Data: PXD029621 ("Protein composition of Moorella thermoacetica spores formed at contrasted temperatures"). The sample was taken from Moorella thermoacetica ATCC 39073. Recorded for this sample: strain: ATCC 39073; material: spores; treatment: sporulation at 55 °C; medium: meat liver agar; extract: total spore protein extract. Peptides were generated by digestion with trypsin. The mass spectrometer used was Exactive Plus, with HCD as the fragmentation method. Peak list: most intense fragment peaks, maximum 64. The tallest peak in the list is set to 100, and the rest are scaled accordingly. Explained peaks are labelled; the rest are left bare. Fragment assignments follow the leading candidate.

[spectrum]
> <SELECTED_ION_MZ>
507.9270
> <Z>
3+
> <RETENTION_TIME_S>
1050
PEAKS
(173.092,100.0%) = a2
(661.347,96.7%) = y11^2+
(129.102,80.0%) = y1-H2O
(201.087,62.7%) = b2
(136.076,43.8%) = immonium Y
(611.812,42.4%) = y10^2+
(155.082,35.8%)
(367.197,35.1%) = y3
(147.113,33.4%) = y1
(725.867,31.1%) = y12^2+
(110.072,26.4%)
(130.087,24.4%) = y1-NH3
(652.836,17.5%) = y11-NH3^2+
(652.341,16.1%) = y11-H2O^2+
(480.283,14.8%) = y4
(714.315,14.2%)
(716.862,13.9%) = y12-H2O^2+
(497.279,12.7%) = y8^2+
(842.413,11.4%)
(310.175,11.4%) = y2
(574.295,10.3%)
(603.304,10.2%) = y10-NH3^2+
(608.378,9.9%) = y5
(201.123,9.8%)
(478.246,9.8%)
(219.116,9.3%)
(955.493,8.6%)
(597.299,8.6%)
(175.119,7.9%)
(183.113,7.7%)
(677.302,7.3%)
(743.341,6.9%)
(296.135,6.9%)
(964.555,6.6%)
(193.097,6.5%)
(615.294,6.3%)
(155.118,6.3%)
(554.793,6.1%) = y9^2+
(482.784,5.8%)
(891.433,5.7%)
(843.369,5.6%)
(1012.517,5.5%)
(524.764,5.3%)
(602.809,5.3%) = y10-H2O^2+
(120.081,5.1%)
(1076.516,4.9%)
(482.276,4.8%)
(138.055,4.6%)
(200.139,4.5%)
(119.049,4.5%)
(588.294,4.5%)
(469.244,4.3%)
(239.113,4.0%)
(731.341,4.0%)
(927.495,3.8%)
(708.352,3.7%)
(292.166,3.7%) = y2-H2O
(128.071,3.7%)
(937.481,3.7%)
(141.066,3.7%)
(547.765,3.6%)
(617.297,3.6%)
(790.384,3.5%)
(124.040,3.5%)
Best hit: AEVNDRNDKIGYK
Confidence: 99%
Lower-ranked matches: -
PTMs: none; Calculated mass: 1520.7583 Da; Mass error: +0.6 ppm; Explained intensity: 68%; Bond coverage: 10 of 12; Neutral mass: 1520.759 Da; Order taken from the database: R6-D8